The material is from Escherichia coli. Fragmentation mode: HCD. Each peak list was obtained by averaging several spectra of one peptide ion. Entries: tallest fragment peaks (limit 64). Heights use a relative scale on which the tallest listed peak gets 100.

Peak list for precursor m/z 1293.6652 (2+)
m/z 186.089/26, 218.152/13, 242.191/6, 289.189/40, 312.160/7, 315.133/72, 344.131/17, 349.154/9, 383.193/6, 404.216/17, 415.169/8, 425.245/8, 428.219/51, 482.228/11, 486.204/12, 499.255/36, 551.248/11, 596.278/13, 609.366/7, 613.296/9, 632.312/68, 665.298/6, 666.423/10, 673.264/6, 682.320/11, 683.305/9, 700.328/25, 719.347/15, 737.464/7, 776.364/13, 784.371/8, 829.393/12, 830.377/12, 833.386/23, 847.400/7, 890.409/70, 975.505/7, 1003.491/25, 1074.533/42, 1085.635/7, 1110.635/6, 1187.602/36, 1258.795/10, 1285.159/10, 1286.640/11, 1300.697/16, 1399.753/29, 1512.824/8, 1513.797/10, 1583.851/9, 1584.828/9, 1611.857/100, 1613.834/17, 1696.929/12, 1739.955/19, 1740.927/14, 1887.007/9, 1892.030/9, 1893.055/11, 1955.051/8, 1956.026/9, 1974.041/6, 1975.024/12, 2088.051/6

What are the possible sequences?
[Carbamidomethyl]-GAELANSFKPDVIIALGGGSPMDAAK
P(correct): 98%

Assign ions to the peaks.
* 218.152 = y2
* 289.189 = y3
* 404.216 = y4
* 632.312 = y6
* 719.347 = y7
* 776.364 = y8
* 833.386 = y9
* 890.409 = y10
* 1003.491 = y11
* 1074.533 = y12
* 1300.697 = y14
* 1611.857 = y17
* 1739.955 = y18
* 1887.007 = y19
* 1974.041 = y20
* 2088.051 = y21
* 186.089 = b2
* 315.133 = b3
* 428.219 = b4
* 499.255 = b5
* 613.296 = b6
* 700.328 = b7
* 847.400 = b8
* 975.505 = b9
* 1187.602 = b11
* 1286.640 = b12
* 1399.753 = b13
* 1512.824 = b14
* 1583.851 = b15
* 1696.929 = b16
* 1955.051 = b20
* 1956.026 = y20-H2O
* 596.278 = b6-NH3
* 682.320 = b7-H2O
* 683.305 = b7-NH3
* 829.393 = b8-H2O
* 830.377 = b8-NH3
* 1285.159 = parent-NH3²⁺
* 312.160 = int PDV
* 344.131 = int PMD
* 349.154 = int NSF
* 415.169 = int PMDA
* 425.245 = int PDVI
* 486.204 = int PMDAA
* 609.366 = int PDVIIA
* 1975.024 = y20 isotope

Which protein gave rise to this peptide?
Bifunctional aldehyde-alcohol dehydrogenase AdhE (adhE, P0A9Q7), residues 528 to 553.

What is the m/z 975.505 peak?
Ion b9 is the peak at m/z 975.505: the first 9 residues (GAELANSFK), charge 1+.

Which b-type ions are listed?
b2, b3, b4, b5, b6, b7, b8, b9, b11, b12, b13, b14, b15, b16 and b20.